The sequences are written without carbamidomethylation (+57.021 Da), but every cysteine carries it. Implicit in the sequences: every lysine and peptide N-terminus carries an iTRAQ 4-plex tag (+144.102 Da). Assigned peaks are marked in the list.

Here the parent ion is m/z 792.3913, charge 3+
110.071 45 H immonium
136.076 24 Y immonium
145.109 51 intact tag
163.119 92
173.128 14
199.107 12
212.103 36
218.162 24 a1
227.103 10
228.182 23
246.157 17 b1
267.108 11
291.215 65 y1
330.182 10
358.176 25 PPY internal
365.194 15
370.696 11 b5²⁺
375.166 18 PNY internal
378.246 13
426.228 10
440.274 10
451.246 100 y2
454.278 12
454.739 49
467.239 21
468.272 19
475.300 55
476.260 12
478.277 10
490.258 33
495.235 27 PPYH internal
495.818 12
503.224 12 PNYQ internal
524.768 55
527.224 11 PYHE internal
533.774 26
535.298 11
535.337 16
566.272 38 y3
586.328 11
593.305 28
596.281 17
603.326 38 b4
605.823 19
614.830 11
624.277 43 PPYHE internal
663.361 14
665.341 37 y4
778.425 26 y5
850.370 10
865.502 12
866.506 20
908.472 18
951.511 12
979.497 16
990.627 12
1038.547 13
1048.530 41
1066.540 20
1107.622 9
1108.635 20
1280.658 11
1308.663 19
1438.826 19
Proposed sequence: TPPYHEPEPNYQIVN(deam)CK
Confidence in the match: near certain
Runners-up: none close
Modified residues: deamidation on N15 | Chemical formula: C101[13C]6H159N25[15N]2O32S | Mass error: +0.6 ppm | Share of listed intensity explained: 39% | Cleavages seen: 8 of 16 | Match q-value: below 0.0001 | Protein: Sperm-associated antigen 11B (Spag11b, Q3UW43) | Residues: 65-81 | Protein's organism: Mus musculus | Stretches of unproven order: P2-Y4, E6-Q12

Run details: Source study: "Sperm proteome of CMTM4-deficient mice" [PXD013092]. The sample originates from Mus musculus. Experimental condition: material: sperm; itraq mix: Cmtm4 knockout and wild type. The digesting enzyme was trypsin. Spectra were acquired on Q Exactive.